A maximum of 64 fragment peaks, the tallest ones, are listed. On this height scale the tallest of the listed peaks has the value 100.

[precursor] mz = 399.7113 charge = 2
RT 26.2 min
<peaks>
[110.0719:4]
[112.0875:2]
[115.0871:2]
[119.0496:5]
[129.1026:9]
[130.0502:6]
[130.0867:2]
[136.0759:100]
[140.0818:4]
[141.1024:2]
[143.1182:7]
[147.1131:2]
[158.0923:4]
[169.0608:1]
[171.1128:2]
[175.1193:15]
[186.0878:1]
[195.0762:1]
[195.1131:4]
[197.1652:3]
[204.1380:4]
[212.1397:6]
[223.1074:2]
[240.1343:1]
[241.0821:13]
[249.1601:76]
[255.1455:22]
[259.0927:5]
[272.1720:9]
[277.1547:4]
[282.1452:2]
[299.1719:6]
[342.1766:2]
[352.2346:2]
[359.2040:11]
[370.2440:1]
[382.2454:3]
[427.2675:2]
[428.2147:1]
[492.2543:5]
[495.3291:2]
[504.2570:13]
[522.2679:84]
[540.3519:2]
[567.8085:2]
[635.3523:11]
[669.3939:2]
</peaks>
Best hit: YIYSPR
Probability: 98%
Modifications: none | Calculated monoisotopic mass: 797.4072 Da | Error: +1.1 ppm | Matched intensity: 75% | Bonds covered: 5 of 5 | Protein match: Cytoplasmic dynein 1 heavy chain 1 (DYNC1H1, Q14204) | Species: Homo sapiens | Order not shown by the fragments: none
Assignments:
- 136.0759: Y immonium
- 522.2679: y4
- 249.1601: a2
- 255.1455: y2-NH3
- 175.1193: y1
- 504.2570: y4-H2O
- 635.3523: y5
- 359.2040: y3
- 272.1720: y2
- 277.1547: b2
- 158.0923: y1-NH3
- 342.1766: y3-NH3
- 112.0875: R-NH3 immonium

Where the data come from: organism=Homo sapiens. Fragmentation was carried out by HCD.